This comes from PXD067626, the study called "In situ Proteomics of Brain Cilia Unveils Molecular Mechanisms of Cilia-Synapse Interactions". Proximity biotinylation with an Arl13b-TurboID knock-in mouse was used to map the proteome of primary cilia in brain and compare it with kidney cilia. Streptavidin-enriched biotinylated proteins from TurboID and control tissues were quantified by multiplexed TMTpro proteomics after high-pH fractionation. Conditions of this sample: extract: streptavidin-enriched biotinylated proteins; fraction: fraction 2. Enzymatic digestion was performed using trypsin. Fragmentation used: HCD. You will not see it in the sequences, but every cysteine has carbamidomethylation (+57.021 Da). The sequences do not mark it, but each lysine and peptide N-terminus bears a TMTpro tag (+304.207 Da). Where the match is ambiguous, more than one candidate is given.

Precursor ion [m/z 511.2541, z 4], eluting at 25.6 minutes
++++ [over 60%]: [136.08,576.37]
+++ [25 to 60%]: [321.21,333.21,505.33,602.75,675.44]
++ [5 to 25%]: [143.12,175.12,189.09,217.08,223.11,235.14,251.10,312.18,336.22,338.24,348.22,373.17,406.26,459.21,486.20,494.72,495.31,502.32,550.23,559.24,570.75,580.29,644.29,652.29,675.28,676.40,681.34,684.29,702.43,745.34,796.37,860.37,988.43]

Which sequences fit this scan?
TVAVYSEQDTGQM(ox)HR
Estimated confidence: firm

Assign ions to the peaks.
576.37	b(3)
136.08	imm(Y)
675.44	b(4)
505.33	b(2)
602.75	y(10)++
684.29	y(11)++
406.26	b(1)
860.37	y(7)
745.34	y(6)
175.12	y(1)
644.29	y(5)
796.37	y(7)-CH4SO
988.43	y(8)
312.18	y(2)
223.11	int(YS-CO)
681.34	y(6)-CH4SO
217.08	int(SE)
189.09	int(SE-CO)
550.23	y(9)-H2O++
373.17	y(6)++
580.29	y(5)-CH4SO
486.20	y(8)-NH3++
494.72	y(8)++
652.29	y(11)-CH4SO++
675.28	y(11)-H2O++
559.24	y(9)++
570.75	y(10)-CH4SO++
459.21	y(3)
251.10	int(YS)

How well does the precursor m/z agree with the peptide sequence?
Calculated m/z 511.2538 implies an error of +0.7 ppm.